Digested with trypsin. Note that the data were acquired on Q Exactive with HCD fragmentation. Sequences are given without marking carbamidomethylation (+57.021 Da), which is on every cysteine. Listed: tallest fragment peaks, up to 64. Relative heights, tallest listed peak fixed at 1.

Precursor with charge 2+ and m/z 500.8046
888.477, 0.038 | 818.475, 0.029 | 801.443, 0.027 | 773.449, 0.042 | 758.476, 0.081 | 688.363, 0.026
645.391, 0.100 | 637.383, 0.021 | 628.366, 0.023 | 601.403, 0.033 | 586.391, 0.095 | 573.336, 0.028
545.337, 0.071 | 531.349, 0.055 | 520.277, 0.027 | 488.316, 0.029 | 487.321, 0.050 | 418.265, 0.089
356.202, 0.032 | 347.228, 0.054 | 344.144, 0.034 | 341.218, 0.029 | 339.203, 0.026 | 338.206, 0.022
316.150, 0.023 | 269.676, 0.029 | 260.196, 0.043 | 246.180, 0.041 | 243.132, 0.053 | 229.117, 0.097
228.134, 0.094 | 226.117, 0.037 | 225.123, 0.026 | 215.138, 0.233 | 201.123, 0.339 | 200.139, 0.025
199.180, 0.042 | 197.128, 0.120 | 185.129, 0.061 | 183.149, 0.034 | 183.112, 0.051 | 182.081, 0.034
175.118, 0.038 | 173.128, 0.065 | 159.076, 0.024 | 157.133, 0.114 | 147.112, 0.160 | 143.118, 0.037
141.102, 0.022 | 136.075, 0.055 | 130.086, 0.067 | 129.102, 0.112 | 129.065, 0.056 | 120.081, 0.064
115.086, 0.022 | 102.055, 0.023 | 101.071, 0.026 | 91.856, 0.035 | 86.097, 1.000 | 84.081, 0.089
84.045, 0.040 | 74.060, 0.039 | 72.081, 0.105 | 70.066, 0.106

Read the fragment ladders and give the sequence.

Charge 2+ and m/z 500.8046 put the neutral mass of the precursor at 999.595 Da.

Here is the y series, read from the C-terminus and starting from water plus a proton (19.018):
y1 147.112: +128.094 = K
y2 246.180: +99.068 = V
y3 347.228: +101.048 = T
y4 418.265: +71.037 = A
y5 531.349: +113.084 = L/I
y6 645.391: +114.042 = N
y7 758.476: +113.085 = L/I
From the end of the y ladder to the whole peptide (MH+): 242.13 = a gap that may be E + L/I, or K + N (this step gives no order)

What the steps support is <242.13>LNLATVK; they leave the rest open. Any L could be I.

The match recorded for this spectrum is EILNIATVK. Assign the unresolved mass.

The gap of 242.13 is EI, calculated 242.127.
Calculated mass 999.596 Da; observed 999.595 Da.

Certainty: near certain, 99%
Fragment annotation: 72.081 is immonium V | 74.060 is immonium T | 84.045 is immonium E-H2O | 84.081 is immonium K-NH3 | 86.097 is immonium L/I | 102.055 is a1 | 129.102 is y1-H2O | 130.086 is y1-NH3 | 147.112 is y1 | 157.133 is IA-CO internal | 185.129 is IA internal | 200.139 is LN-CO internal | 201.123 is y4-NH3 2+ | 215.138 is a2 | 225.123 is b2-H2O | 228.134 is LN internal | 243.132 is b2 | 246.180 is y2 | 338.206 is b3-H2O | 341.218 is ILN internal | 347.228 is y3 | 418.265 is y4 | 531.349 is y5 | 628.366 is y6-NH3 | 645.391 is y6 | 758.476 is y7